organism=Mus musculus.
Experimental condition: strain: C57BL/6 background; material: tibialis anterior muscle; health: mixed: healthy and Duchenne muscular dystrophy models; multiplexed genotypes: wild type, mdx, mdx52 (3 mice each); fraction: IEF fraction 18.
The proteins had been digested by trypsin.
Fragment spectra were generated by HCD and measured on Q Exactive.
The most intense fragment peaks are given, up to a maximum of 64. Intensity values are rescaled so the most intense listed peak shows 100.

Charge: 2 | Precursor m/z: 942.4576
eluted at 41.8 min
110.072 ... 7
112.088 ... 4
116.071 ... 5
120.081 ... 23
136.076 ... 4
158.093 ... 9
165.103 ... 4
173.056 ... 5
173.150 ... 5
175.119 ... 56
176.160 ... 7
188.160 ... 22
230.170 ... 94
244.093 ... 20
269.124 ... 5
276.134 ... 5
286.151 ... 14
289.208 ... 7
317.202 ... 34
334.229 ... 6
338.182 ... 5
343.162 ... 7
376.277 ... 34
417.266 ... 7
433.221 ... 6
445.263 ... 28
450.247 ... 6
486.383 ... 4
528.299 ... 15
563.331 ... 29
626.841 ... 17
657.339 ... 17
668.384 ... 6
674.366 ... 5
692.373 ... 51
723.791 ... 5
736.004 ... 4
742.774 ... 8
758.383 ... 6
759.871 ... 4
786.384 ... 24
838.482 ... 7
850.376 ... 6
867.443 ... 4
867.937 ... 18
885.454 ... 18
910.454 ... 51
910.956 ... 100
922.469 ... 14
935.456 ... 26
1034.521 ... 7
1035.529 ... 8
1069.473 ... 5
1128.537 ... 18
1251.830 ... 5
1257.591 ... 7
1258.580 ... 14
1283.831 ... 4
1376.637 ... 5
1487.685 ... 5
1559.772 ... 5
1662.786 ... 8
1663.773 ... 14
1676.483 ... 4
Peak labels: 112.088 (imm R-NH3), 120.081 (imm F), 158.093 (y1-NH3), 175.119 (y1), 230.170 (whole tag), 286.151 (y2-NH3), 289.208 (a1), 317.202 (b1), 343.162 (int. VQD), 417.266 (a2), 433.221 (y3-NH3), 445.263 (b2), 450.247 (y3), 528.299 (b3-CH4SO), 563.331 (y4), 657.339 (b4-CH4SO), 674.366 (y5-H2O), 692.373 (y5), 786.384 (b5-CH4SO), 850.376 (b5), 885.454 (b6-CH4SO), 910.454 (parent-CH4SO(2+)), 910.956 (parent-CH4SO(2+)+i), 935.456 (y7), 1034.521 (y8), 1035.529 (y8+i), 1128.537 (b8-CH4SO)
Possible identities:
  (tmt)-SQM(ox)EEVQDELFQR - secure, 99%
PTMs: a TMT 6/10/11-plex tag on the N-terminus and oxidation on M3 | Formula: C76[13C]4H127N20[15N]O29S | Precursor mass error: +3.9 ppm | Intensity explained: 69% | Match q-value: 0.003 | From protein: Epidermal growth factor receptor kinase substrate 8 (Eps8, Q08509) | Taxon: Mus musculus